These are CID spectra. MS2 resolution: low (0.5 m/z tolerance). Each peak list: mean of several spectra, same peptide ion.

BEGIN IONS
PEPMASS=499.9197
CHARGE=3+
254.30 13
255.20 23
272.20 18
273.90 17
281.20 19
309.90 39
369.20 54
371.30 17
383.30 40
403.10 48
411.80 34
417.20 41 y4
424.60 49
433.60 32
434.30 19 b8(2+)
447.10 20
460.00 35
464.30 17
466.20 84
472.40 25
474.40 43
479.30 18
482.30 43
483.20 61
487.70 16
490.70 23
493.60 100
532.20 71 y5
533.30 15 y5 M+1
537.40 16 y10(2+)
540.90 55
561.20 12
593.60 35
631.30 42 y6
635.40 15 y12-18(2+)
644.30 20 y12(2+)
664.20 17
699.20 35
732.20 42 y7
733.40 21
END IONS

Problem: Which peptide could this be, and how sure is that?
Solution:
1. Q[Gln->pyro-Glu]VLTHGFTVDGQGR (prob. 99%)

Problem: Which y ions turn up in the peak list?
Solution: y4, y5, y6, y7, y10 and y12.

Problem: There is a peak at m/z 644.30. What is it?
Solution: The peak at m/z 644.30 is the ion y12(2+), which here means the last 12 residues (LTHGFTVDGQGR), charge 2+.

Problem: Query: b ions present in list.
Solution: b8.

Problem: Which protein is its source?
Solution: Isoleucine--tRNA ligase (ileS, P00956), residues 588 to 601.